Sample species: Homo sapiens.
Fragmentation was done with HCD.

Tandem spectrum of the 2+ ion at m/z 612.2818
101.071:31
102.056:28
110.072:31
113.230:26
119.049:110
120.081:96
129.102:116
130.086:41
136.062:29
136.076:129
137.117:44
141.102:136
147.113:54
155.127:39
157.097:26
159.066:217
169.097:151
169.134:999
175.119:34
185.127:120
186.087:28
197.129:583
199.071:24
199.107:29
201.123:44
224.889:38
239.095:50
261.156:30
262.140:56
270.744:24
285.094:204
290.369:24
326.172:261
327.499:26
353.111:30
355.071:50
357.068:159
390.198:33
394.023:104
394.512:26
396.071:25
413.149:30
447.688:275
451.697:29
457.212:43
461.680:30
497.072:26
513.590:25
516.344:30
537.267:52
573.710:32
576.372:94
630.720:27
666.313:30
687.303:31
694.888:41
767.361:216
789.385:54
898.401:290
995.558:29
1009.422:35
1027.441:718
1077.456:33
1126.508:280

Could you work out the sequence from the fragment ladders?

Precursor record: m/z 612.2818 | charge 2+ | neutral mass 1222.549 Da.

Beginning at water plus a proton (19.018), read the y ions from the C-terminus:
y1 147.113: +128.095 = K
y2 262.140: +115.027 = D
y3 390.198: +128.058 = Q
y4 537.267: +147.069 = F
y5 666.313: +129.046 = E
y6 767.361: +101.048 = T
y7 898.401: +131.040 = M
y8 1027.441: +129.040 = E
y9 1126.508: +99.067 = V
The gap from the last y ion to the whole peptide (MH+) is 97.05, which corresponds to P

Reading from the N-terminal end, the b series starts at a proton (1.007):
b2 197.129: +196.122 = a mass that would fit P + V
b3 326.172: +129.043 = E
b4 457.212: +131.040 = M
b6 687.303: +230.091 = a mass that would fit E + T, or M + V
b? 1077.456: +390.153 = residues left unassigned
Gap from the last b ion to MH+ - H2O: 128.09 = K

The matching sequence is PVEMTEFQDK, which has a calculated mass of 1222.554 Da.

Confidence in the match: highly likely, 90%
Ions assigned:
a2: 169.134
y8: 1027.441
b2: 197.129
y7: 898.401
y9: 1126.508
b3: 326.172
y6: 767.361
y1-H2O: 129.102
F immonium: 120.081
y2: 262.140
y1: 147.113
y4: 537.267
b4: 457.212
y1-NH3: 130.086
y8-H2O: 1009.422
y3: 390.198
b9: 1077.456
b6: 687.303
Q immonium: 101.071
y5: 666.313
E immonium: 102.056